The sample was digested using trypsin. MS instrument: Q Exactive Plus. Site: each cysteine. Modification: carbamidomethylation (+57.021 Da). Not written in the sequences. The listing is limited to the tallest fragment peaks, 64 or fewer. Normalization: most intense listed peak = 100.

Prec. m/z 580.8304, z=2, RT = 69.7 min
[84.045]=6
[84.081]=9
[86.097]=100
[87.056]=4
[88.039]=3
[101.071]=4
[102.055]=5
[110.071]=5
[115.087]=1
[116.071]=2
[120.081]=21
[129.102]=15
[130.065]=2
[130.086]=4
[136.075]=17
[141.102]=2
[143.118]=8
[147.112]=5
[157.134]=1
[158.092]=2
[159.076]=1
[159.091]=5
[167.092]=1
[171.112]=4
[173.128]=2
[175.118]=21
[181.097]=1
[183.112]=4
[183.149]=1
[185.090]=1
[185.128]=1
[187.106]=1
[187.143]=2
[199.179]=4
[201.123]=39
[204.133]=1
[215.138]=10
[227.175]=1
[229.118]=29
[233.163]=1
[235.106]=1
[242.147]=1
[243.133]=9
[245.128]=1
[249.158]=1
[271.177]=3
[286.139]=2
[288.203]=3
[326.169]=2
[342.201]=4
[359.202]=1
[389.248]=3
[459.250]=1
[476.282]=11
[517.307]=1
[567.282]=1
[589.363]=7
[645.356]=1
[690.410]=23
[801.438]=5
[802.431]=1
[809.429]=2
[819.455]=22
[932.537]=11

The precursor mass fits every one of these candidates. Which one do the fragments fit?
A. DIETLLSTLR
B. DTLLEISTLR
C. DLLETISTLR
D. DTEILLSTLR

Candidate C.

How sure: 99%
What each peak is:
84.045 → imm E-H2O
86.097 → imm L/I
88.039 → a1
102.055 → imm E
158.092 → y1-NH3
175.118 → y1
187.143 → int TI-CO
199.179 → int LL-CO
201.123 → a2
215.138 → int TI
227.175 → int LL
229.118 → b2
243.133 → int LE
271.177 → y2-NH3
288.203 → y2
342.201 → b3
389.248 → y3
459.250 → y4-NH3
476.282 → y4
589.363 → y5
690.410 → y6
801.438 → y7-H2O
802.431 → y7-NH3
819.455 → y7
932.537 → y8